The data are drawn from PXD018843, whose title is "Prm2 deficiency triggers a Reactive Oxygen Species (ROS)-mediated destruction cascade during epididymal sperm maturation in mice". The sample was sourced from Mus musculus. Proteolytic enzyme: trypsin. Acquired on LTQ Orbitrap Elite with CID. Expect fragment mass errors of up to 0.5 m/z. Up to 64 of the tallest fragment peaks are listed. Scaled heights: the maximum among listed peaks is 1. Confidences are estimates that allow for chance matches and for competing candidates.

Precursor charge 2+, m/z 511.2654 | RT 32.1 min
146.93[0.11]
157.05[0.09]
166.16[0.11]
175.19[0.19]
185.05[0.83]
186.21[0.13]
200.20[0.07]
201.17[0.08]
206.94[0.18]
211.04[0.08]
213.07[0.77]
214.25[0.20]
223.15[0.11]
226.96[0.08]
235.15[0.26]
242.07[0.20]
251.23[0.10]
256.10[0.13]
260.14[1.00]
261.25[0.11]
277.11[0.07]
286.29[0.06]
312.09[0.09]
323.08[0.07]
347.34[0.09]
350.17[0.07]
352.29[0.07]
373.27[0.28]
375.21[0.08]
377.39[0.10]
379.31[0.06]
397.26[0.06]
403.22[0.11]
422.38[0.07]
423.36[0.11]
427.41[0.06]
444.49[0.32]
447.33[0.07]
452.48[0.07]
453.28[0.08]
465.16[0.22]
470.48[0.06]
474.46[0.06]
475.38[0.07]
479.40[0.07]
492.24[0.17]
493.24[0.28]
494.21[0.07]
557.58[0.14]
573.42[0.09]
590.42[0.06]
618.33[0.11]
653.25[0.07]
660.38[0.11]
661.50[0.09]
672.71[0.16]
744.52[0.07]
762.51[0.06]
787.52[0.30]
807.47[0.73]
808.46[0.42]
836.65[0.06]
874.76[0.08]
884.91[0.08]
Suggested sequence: M[Oxidation]SDDIAILK
Estimated confidence: 0.99
Share of listed intensity explained: 32%; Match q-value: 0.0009; Neutral mass: 1020.516 Da
Peak assignments:
mz,ion
146.93,y1
260.14,y2
373.27,y3
444.49,y4
557.58,y5
672.71,y6
787.52,y7
235.15,b2
350.17,b3
465.16,b4
762.51,b7
427.41,y4-NH3
447.33,b4-H2O
744.52,b7-H2O
206.94,a2